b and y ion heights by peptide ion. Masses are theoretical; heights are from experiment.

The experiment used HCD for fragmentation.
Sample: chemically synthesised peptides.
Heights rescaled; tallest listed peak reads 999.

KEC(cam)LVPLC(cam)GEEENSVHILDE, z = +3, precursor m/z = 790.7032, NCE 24
148.0604[158][y1] 258.1448[17][b2] 263.0874[410][y2]
315.6676[16][b5²⁺] 364.1940[86][b6²⁺] 376.1714[41][y3]
418.1755[20][b3] 420.7360[18][b7²⁺] 489.2555[23][y4]
500.7513[51][b8²⁺] 528.2538[8][y9²⁺] 529.2621[43][b9²⁺]
531.2595[59][b4] 593.7834[47][b10²⁺] 626.3144[126][y5]
630.3279[999][b5] 657.2964[11][y11²⁺] 658.3047[40][b11²⁺]
685.8071[12][y12²⁺] 722.8260[43][b12²⁺] 725.3828[49][y6]
727.3807[23][b6] 765.8224[80][y13²⁺] 779.8474[23][b13²⁺]
812.4149[75][y7] 823.3635[33][b14²⁺] 840.4648[227][b7]
870.8909[516][y15²⁺] 920.4251[23][y16²⁺] 926.4578[116][y8]
941.4271[128][b16²⁺] 997.9692[193][b17²⁺] 1000.4954[76][b8]
1054.5112[358][b18²⁺] 1055.5004[199][y9] 1057.5168[37][b9]
1112.0247[114][b19²⁺] 1184.5430[77][y10] 1186.5594[39][b10]
1315.6021[10][b11] 1370.6071[36][y12]

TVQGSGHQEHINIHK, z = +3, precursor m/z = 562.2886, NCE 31
147.1128[122][y1] 201.1234[579][b2] 284.1717[368][y2]
329.1819[66][b3] 381.2245[28][y6²⁺] 397.2558[56][y3]
445.7458[11][y7²⁺] 509.7751[13][y8²⁺] 511.2987[156][y4]
531.2416[17][b10²⁺] 578.3045[107][y9²⁺] 606.8152[104][y10²⁺]
624.3828[100][y5] 644.8051[30][b12²⁺] 650.3312[125][y11²⁺]
678.8420[999][y12²⁺] 701.3471[19][b13²⁺] 742.8713[487][y13²⁺]
761.4417[115][y6] 792.4055[53][y14²⁺] 890.4843[93][y7]
1018.5428[79][y8] 1155.6018[18][y9] 1212.6232[13][y10]

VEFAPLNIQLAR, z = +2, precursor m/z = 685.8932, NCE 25
175.1190[16][y1] 229.1183[270][b2] 246.1561[21][y2]
359.2401[18][y3] 376.1867[286][b3] 447.2238[159][b4]
462.7849[444][y8²⁺] 487.2987[52][y4] 498.3035[105][y9²⁺]
544.2766[7][b5] 571.8376[72][y10²⁺] 600.3828[31][y5]
636.3589[10][y11²⁺] 657.3607[7][b6] 714.4257[59][y6]
771.4036[3][b7] 827.5098[33][y7] 884.4876[8][b8]
924.5625[999][y8] 995.5997[159][y9] 1125.6302[3][b10]
1142.6681[226][y10] 1271.7107[12][y11]

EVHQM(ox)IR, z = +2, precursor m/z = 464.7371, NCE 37
175.1190[612][y1] 288.2030[259][y2] 350.6816[999][y5²⁺]
366.1772[246][b3] 435.2384[148][y3] 563.2970[617][y4]
700.3559[259][y5]

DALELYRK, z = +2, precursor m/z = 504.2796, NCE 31
147.1128[54][y1] 187.0713[419][b2] 290.1843[14][y4²⁺]
300.1554[188][b3] 303.2139[55][y2] 354.7056[59][y5²⁺]
411.2476[435][y6²⁺] 429.1980[93][b4] 431.2269[5][b7²⁺]
446.7662[142][y7²⁺] 466.2773[248][y3] 542.2820[9][b5]
579.3613[609][y4] 708.4039[999][y5] 821.4880[346][y6]
861.4465[25][b7] 892.5251[8][y7]

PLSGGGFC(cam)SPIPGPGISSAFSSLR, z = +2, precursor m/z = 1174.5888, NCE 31
175.1190[40][y1] 211.1441[29][b2] 288.2030[17][y2]
298.1761[50][b3] 375.2350[21][y3] 462.2671[41][y4]
469.2405[27][b6] 609.3355[47][y5] 616.3090[59][b7]
638.3383[33][y13²⁺] 680.3726[17][y6] 767.4046[32][y7]
776.3396[72][b8] 854.4366[78][y8] 863.3716[146][b9]
960.4244[49][b10] 967.5208[16][y9] 1024.5422[15][y10]
1073.5084[272][b11] 1121.5950[80][y11] 1170.5612[17][b12]
1178.6165[62][y12] 1227.5826[21][b13] 1275.6692[999][y13]
1388.7533[24][y14] 1485.8060[251][y15] 1572.8380[67][y16]
1732.8687[33][y17]

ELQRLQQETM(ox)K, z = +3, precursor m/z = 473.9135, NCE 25
147.1128[51][y1] 243.1339[62][b2] 264.1505[4][b4²⁺]
294.1482[67][y2] 326.6522[50][y5²⁺] 371.1925[3][b3]
384.7218[12][b6²⁺] 390.6815[24][y6²⁺] 395.1959[272][y3]
447.2235[29][y7²⁺] 524.2385[355][y4] 525.2740[864][y8²⁺]
589.3033[999][y9²⁺] 645.8453[109][y10²⁺] 652.2971[563][y5]
768.4363[18][b6] 780.3557[119][y6] 893.4397[51][y7]

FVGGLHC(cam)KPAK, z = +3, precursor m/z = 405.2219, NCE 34
147.1128[315][y1] 218.1499[121][y2] 247.1441[79][b2]
315.2027[527][y3] 370.6972[486][y6²⁺] 427.2393[62][y7²⁺]
443.2976[105][y4] 450.2314[39][b8²⁺] 455.7500[135][y8²⁺]
484.2607[999][y9²⁺] 533.7949[280][y10²⁺] 603.3283[260][y5]
740.3872[215][y6]

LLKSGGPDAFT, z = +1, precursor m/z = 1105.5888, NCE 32
227.1754[49][b2] 355.2704[115][b3] 442.3024[370][b4]
499.3239[141][b5] 550.2507[389][y5] 556.3453[408][b6]
607.2722[189][y6] 653.3981[36][b7] 664.2937[157][y7]
751.3257[256][y8] 768.4250[482][b8] 839.4622[605][b9]
879.4207[999][y9] 986.5306[801][b10] 992.5048[205][y10]

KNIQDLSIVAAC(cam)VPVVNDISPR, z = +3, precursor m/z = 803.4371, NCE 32
175.1190[28][y1] 272.1717[55][y2] 359.2037[39][y3]
400.2191[25][b7²⁺] 456.7611[24][b8²⁺] 472.2878[101][y4]
484.2878[13][b4] 498.7773[159][y9²⁺] 506.2953[150][b9²⁺]
541.8138[98][b10²⁺] 548.3115[20][y10²⁺] 577.3324[31][b11²⁺]
587.3148[30][y5] 599.3148[27][b5] 701.3577[85][y6]
712.3988[37][b6] 799.4308[75][b7] 800.4261[191][y7]
899.4945[52][y8] 912.5149[205][b8] 996.5472[999][y9]
1011.5833[122][b9] 1082.6205[46][b10] 1095.6157[49][y10]
1153.6576[59][b11] 1255.6464[49][y11] 1313.6882[20][b12]
1326.6835[31][y12] 1397.7206[13][y13] 1412.7566[26][b13]